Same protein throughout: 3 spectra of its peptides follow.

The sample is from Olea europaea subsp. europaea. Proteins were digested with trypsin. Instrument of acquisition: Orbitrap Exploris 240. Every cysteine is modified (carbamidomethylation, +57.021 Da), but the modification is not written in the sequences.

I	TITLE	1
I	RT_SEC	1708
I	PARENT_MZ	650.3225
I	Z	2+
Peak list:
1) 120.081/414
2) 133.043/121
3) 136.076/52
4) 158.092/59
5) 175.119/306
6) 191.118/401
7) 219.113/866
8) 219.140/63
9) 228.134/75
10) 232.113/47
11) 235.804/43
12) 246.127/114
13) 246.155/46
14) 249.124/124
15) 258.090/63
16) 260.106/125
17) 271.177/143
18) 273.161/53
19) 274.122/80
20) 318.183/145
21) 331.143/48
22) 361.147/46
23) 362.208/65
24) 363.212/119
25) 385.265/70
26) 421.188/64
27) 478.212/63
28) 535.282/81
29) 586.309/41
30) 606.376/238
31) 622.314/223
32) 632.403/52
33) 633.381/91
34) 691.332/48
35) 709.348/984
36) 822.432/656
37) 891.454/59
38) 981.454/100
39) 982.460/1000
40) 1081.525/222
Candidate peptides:
- FAVCLSSSTTAR, probability 99%
Assigned peaks: 120.08 = imm. F | 133.04 = imm. C(cam) | 158.09 = y(1)-NH3+ | 175.12 = y(1)+ | 191.12 = a(2)+ | 219.11 = b(2)+ | 232.11 = VC-CO internal | 246.13 = CL-CO internal | 246.16 = y(2)+ | 260.11 = VC internal | 274.12 = CL internal | 318.18 = b(3)+ | 331.14 = AVC internal | 478.21 = b(4)+ | 535.28 = y(5)+ | 622.31 = y(6)+ | 691.33 = y(7)-H2O+ | 709.35 = y(7)+ | 822.43 = y(8)+ | 982.46 = y(9)+ | 1081.53 = y(10)+

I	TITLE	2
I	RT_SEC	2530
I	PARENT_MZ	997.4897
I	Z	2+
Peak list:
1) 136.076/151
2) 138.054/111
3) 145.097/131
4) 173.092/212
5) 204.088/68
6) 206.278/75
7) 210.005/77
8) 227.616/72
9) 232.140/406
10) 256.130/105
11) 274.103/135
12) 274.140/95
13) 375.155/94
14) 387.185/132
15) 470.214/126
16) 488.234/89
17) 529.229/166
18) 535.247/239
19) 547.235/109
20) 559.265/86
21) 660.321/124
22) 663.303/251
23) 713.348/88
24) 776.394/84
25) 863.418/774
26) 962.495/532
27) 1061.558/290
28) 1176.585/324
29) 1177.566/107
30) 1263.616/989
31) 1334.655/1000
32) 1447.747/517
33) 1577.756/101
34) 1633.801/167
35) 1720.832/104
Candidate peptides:
- TATSGELASDVVSIQSTDGR, probability 99%
Assigned peaks: 145.10 = a(2)+ | 173.09 = b(2)+ | 232.14 = y(2)+ | 256.13 = b(3)-H2O+ | 274.10 = SGE internal | 274.14 = b(3)+ | 387.19 = SGEL internal | 529.23 = b(6)-H2O+ | 535.25 = y(5)+ | 547.24 = b(6)+ | 660.32 = b(7)+ | 663.30 = y(6)+ | 713.35 = b(8)-H2O+ | 776.39 = y(7)+ | 863.42 = y(8)+ | 962.50 = y(9)+ | 1061.56 = y(10)+ | 1176.59 = y(11)+ | 1263.62 = y(12)+ | 1334.66 = y(13)+ | 1447.75 = y(14)+ | 1633.80 = y(16)+ | 1720.83 = y(17)+

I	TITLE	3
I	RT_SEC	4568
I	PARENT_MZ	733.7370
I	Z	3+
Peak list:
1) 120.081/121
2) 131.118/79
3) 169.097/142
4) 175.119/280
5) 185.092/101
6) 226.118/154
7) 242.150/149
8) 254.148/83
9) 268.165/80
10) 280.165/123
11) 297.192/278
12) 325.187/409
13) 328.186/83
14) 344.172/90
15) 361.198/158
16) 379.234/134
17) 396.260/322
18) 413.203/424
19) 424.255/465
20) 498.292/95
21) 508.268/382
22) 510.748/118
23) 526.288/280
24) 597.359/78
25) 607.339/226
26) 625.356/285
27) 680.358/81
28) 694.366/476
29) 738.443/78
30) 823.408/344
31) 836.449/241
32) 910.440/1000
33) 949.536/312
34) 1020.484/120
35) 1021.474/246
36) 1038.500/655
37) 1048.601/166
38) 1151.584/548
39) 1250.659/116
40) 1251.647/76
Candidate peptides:
- VGPAVPSIDLVLQSESVFWR, probability 99%
Assigned peaks: 120.08 = imm. F | 169.10 = PA internal | 175.12 = y(1)+ | 185.09 = PS internal | 226.12 = GPA internal | 242.15 = LQ internal | 254.15 = b(3)+ | 268.17 = PAV internal | 297.19 = a(4)+ | 325.19 = b(4)+ | 328.19 = DLV internal | 344.17 = y(2)-NH3+ | 361.20 = y(2)+ | 396.26 = a(5)+ | 413.20 = PSID internal | 424.26 = b(5)+ | 508.27 = y(3)+ | 510.75 = y(8)-H2O++ | 526.29 = PSIDL internal | 607.34 = y(4)+ | 625.36 = PSIDLV internal | 694.37 = y(5)+ | 823.41 = y(6)+ | 836.45 = b(9)+ | 910.44 = y(7)+ | 949.54 = b(10)+ | 1020.48 = y(8)-H2O+ | 1021.47 = y(8)-NH3+ | 1038.50 = y(8)+ | 1048.60 = b(11)+ | 1151.58 = y(9)+ | 1250.66 = y(10)+

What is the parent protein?
Basic 7S globulin-like (OLEA9_A000462, A0A8S0VLB5).

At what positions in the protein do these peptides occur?
TATSGELASDVVSIQSTDGR (128-147), FAVCLSSSTTAR (202-213), VGPAVPSIDLVLQSESVFWR (344-363).

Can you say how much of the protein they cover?
52 of 436 amino acid residues (12%).